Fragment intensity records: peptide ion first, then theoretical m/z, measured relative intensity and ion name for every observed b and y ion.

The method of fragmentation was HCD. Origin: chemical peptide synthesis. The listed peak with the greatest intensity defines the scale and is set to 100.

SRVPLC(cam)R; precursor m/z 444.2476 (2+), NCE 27
<peaks>
pico m/z 175.119, int. 52 = y1+
pico m/z 244.140, int. 25 = b2+
pico m/z 273.147, int. 9 = y4++
pico m/z 277.176, int. 2 = b5++
pico m/z 322.681, int. 7 = y5++
pico m/z 335.150, int. 3 = y2+
pico m/z 343.209, int. 22 = b3+
pico m/z 357.192, int. 2 = b6++
pico m/z 400.732, int. 8 = y6++
pico m/z 448.234, int. 5 = y3+
pico m/z 545.286, int. 100 = y4+
pico m/z 553.346, int. 40 = b5+
pico m/z 644.355, int. 66 = y5+
pico m/z 713.376, int. 31 = b6+
</peaks>

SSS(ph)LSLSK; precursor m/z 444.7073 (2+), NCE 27
<peaks>
pico m/z 147.113, int. 79 = y1+
pico m/z 175.071, int. 70 = b2+
pico m/z 234.145, int. 73 = y2+
pico m/z 342.070, int. 7 = b3+
pico m/z 347.229, int. 26 = y3+
pico m/z 401.191, int. 15 = y7++
pico m/z 434.261, int. 99 = y4+
pico m/z 547.345, int. 48 = y5+
pico m/z 714.343, int. 100 = y6+
pico m/z 801.375, int. 16 = y7+
</peaks>

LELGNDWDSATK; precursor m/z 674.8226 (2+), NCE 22
<peaks>
pico m/z 147.113, int. 5 = y1+
pico m/z 243.134, int. 100 = b2+
pico m/z 248.160, int. 6 = y2+
pico m/z 319.198, int. 3 = y3+
pico m/z 356.218, int. 16 = b3+
pico m/z 406.230, int. 9 = y4+
pico m/z 413.239, int. 4 = b4+
pico m/z 468.707, int. 1 = y8++
pico m/z 521.257, int. 8 = y5+
pico m/z 527.282, int. 3 = b5+
pico m/z 553.759, int. 73 = y10++
pico m/z 618.281, int. 8 = y11++
pico m/z 642.309, int. 3 = b6+
pico m/z 707.336, int. 10 = y6+
pico m/z 822.363, int. 7 = y7+
pico m/z 936.406, int. 7 = y8+
pico m/z 943.416, int. 2 = b8+
pico m/z 993.427, int. 28 = y9+
pico m/z 1106.511, int. 39 = y10+
pico m/z 1235.554, int. 2 = y11+
</peaks>

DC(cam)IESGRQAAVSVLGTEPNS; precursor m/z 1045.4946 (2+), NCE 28
<peaks>
pico m/z 220.093, int. 8 = y2+
pico m/z 276.065, int. 3 = b2+
pico m/z 317.146, int. 100 = y3+
pico m/z 446.188, int. 8 = y4+
pico m/z 518.192, int. 1 = b4+
pico m/z 544.743, int. 4 = b10++
pico m/z 594.277, int. 4 = b11++
pico m/z 604.257, int. 8 = y6+
pico m/z 637.793, int. 5 = b12++
pico m/z 687.328, int. 2 = b13++
pico m/z 717.341, int. 16 = y7+
pico m/z 743.870, int. 2 = b14++
pico m/z 772.380, int. 1 = b15++
pico m/z 816.410, int. 2 = y8+
pico m/z 818.346, int. 2 = b7+
pico m/z 822.904, int. 2 = b16++
pico m/z 903.442, int. 4 = y9+
pico m/z 946.405, int. 2 = b8+
pico m/z 1017.442, int. 7 = b9+
pico m/z 1088.479, int. 8 = b10+
pico m/z 1187.547, int. 22 = b11+
pico m/z 1274.579, int. 4 = b12+
pico m/z 1373.648, int. 10 = b13+
pico m/z 1486.732, int. 8 = b14+
pico m/z 1644.801, int. 1 = b16+
</peaks>

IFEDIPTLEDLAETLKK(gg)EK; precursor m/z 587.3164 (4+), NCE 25
<peaks>
pico m/z 261.160, int. 17 = b2+
pico m/z 390.202, int. 3 = b3+
pico m/z 430.764, int. 2 = y6++
pico m/z 495.285, int. 3 = y7++
pico m/z 505.229, int. 32 = b4+
pico m/z 510.951, int. 9 = y12+++
pico m/z 518.293, int. 3 = y3+
pico m/z 530.803, int. 11 = y8++
pico m/z 576.984, int. 56 = y14+++
pico m/z 587.346, int. 36 = y9++
pico m/z 614.679, int. 1 = y15+++
pico m/z 618.313, int. 35 = b5+
pico m/z 644.859, int. 50 = y10++
pico m/z 691.037, int. 3 = b17+++
pico m/z 709.380, int. 100 = y11++
pico m/z 715.366, int. 3 = b6+
pico m/z 759.472, int. 1 = y5+
pico m/z 765.922, int. 45 = y12++
pico m/z 816.446, int. 37 = y13++
pico m/z 860.520, int. 2 = y6+
pico m/z 864.973, int. 29 = y14++
pico m/z 929.498, int. 3 = b8+
pico m/z 979.028, int. 2 = y16++
pico m/z 989.563, int. 2 = y7+
</peaks>

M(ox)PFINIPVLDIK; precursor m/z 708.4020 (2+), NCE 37
<peaks>
pico m/z 147.113, int. 40 = y1+
pico m/z 245.095, int. 40 = b2+
pico m/z 260.197, int. 60 = y2+
pico m/z 342.718, int. 1 = y6++
pico m/z 375.224, int. 26 = y3+
pico m/z 392.164, int. 38 = b3+
pico m/z 488.308, int. 30 = y4+
pico m/z 505.248, int. 8 = b4+
pico m/z 587.376, int. 4 = y5+
pico m/z 619.291, int. 10 = b5+
pico m/z 634.884, int. 1 = y11++
pico m/z 684.429, int. 100 = y6+
pico m/z 732.375, int. 18 = b6+
pico m/z 797.513, int. 11 = y7+
pico m/z 911.556, int. 18 = y8+
pico m/z 928.496, int. 3 = b8+
pico m/z 1024.640, int. 12 = y9+
pico m/z 1171.708, int. 6 = y10+
pico m/z 1268.761, int. 2 = y11+
</peaks>

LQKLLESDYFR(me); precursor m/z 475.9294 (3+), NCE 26
<peaks>
pico m/z 189.135, int. 15 = y1+
pico m/z 242.150, int. 23 = b2+
pico m/z 250.137, int. 5 = y3++
pico m/z 298.710, int. 2 = b5++
pico m/z 307.650, int. 2 = y4++
pico m/z 336.203, int. 44 = y2+
pico m/z 351.166, int. 8 = y5++
pico m/z 363.231, int. 7 = b6++
pico m/z 370.245, int. 10 = b3+
pico m/z 464.261, int. 19 = b8++
pico m/z 483.329, int. 16 = b4+
pico m/z 499.266, int. 66 = y3+
pico m/z 592.819, int. 93 = y9++
pico m/z 596.413, int. 10 = b5+
pico m/z 614.293, int. 52 = y4+
pico m/z 656.848, int. 51 = y10++
pico m/z 701.325, int. 100 = y5+
pico m/z 725.456, int. 6 = b6+
pico m/z 830.368, int. 38 = y6+
pico m/z 927.515, int. 6 = b8+
pico m/z 943.452, int. 25 = y7+
pico m/z 1056.536, int. 24 = y8+
</peaks>

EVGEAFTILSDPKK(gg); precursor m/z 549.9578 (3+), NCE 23
<peaks>
pico m/z 229.118, int. 11 = b2+
pico m/z 243.655, int. 7 = y3++
pico m/z 301.169, int. 2 = y4++
pico m/z 344.685, int. 7 = y5++
pico m/z 401.227, int. 23 = y6++
pico m/z 457.769, int. 7 = y7++
pico m/z 486.303, int. 49 = y3+
pico m/z 508.293, int. 17 = y8++
pico m/z 581.827, int. 32 = y9++
pico m/z 601.330, int. 26 = y4+
pico m/z 617.346, int. 61 = y10++
pico m/z 633.288, int. 3 = b6+
pico m/z 681.867, int. 9 = y11++
pico m/z 688.362, int. 100 = y5+
pico m/z 710.378, int. 78 = y12++
pico m/z 734.336, int. 17 = b7+
pico m/z 759.912, int. 4 = y13++
pico m/z 801.446, int. 70 = y6+
pico m/z 847.420, int. 20 = b8+
pico m/z 914.531, int. 14 = y7+
pico m/z 1015.578, int. 10 = y8+
</peaks>

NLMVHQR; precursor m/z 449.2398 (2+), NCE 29
<peaks>
pico m/z 175.119, int. 12 = y1+
pico m/z 228.134, int. 30 = b2+
pico m/z 270.156, int. 3 = y4++
pico m/z 303.178, int. 11 = y2+
pico m/z 335.676, int. 12 = y5++
pico m/z 359.175, int. 11 = b3+
pico m/z 392.218, int. 12 = y6++
pico m/z 440.236, int. 35 = y3+
pico m/z 539.305, int. 55 = y4+
pico m/z 670.345, int. 100 = y5+
</peaks>

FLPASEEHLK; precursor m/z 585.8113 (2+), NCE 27
<peaks>
pico m/z 261.160, int. 8 = b2+
pico m/z 455.735, int. 100 = y8++
pico m/z 512.277, int. 2 = y9++
pico m/z 742.373, int. 6 = y6+
pico m/z 813.410, int. 4 = y7+
pico m/z 910.463, int. 25 = y8+
</peaks>

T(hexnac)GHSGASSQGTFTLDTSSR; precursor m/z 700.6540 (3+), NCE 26
<peaks>
pico m/z 349.183, int. 11 = y3+
pico m/z 450.231, int. 39 = y4+
pico m/z 565.258, int. 52 = y5+
pico m/z 678.342, int. 37 = y6+
pico m/z 779.389, int. 63 = y7+
pico m/z 869.903, int. 100 = y17++
pico m/z 926.458, int. 39 = y8+
pico m/z 1084.527, int. 35 = y10+
pico m/z 1299.618, int. 9 = y12+
pico m/z 1386.650, int. 9 = y13+
pico m/z 1601.740, int. 12 = y16+
</peaks>

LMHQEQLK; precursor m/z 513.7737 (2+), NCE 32
<peaks>
pico m/z 147.113, int. 13 = y1+
pico m/z 245.132, int. 3 = b2+
pico m/z 260.197, int. 5 = y2+
pico m/z 382.191, int. 11 = b3+
pico m/z 384.179, int. 2 = b6++
pico m/z 388.255, int. 3 = y3+
pico m/z 391.711, int. 100 = y6++
pico m/z 457.232, int. 29 = y7++
pico m/z 510.249, int. 3 = b4+
pico m/z 517.298, int. 9 = y4+
pico m/z 639.292, int. 4 = b5+
pico m/z 645.357, int. 21 = y5+
pico m/z 767.350, int. 8 = b6+
pico m/z 782.416, int. 34 = y6+
pico m/z 880.435, int. 3 = b7+
pico m/z 913.456, int. 5 = y7+
</peaks>